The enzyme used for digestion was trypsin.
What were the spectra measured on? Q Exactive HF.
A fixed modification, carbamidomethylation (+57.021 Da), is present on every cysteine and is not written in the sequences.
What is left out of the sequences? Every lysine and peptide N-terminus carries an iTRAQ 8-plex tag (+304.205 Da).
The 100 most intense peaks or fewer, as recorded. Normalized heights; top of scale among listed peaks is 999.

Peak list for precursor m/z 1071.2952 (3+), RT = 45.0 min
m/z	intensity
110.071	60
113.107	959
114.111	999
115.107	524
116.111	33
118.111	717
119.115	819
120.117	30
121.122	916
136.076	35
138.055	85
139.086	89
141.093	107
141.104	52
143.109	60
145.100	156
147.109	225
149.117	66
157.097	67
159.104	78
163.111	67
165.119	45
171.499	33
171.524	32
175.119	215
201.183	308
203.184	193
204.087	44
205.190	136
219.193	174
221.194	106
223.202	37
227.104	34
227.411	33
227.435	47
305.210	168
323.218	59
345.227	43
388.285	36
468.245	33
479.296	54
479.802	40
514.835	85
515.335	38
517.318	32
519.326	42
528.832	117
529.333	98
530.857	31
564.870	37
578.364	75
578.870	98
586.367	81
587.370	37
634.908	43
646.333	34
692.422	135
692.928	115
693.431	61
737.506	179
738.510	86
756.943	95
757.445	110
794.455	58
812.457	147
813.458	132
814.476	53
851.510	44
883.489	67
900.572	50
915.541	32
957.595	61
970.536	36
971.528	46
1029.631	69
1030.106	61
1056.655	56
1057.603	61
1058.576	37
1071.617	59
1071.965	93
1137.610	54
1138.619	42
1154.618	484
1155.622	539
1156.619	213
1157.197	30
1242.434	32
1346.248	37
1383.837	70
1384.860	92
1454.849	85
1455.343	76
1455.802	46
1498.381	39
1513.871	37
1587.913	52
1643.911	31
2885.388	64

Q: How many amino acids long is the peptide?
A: It contains 21 residues.

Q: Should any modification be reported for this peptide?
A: No, none to report.

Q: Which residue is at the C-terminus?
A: Arginine, i.e. R.

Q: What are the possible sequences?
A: KYGVVLDEIKPSSAPELQAVR
ID confidence: 99%

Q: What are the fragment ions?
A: tag reporter (113.107) | tag reporter (114.111) | tag reporter (115.107) | tag reporter (116.111) | tag reporter (118.111) | tag reporter (119.115) | tag reporter (120.117) | tag reporter (121.122) | Imm-Y (136.076) | y1 (175.119) | tag ion (305.210) | y3 (345.227) | int(PELQ) (468.245) | b3²⁺ (479.296) | b3²⁺ iso1 (479.802) | b4²⁺ (528.832) | b4²⁺ iso1 (529.333) | b5²⁺ (578.364) | b5²⁺ iso1 (578.870) | y5 (586.367) | y5 iso1 (587.370) | b6²⁺ (634.908) | b7²⁺ (692.422) | b7²⁺ iso1 (692.928) | b7²⁺ iso2 (693.431) | b1 (737.506) | b1 iso1 (738.510) | b8²⁺ (756.943) | b8²⁺ iso1 (757.445) | y7-H2O (794.455) | y7 (812.457) | y7 iso1 (813.458) | y8 (883.489) | b2 (900.572) | b3 (957.595) | y9 (970.536) | b10²⁺ (1029.631) | b4 (1056.655) | y11 (1154.618) | y11 iso1 (1155.622) | y11 iso2 (1156.619) | b7 (1383.837)

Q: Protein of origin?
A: Coatomer subunit epsilon (A0A8C2NSJ4), residues 318 to 338 (not unique: other genes encoding it, 4).

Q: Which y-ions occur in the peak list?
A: y1, y3, y5, y7, y8, y9 and y11.

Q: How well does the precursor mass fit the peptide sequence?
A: The expected m/z is 1071.2988, making the error -3.3 ppm.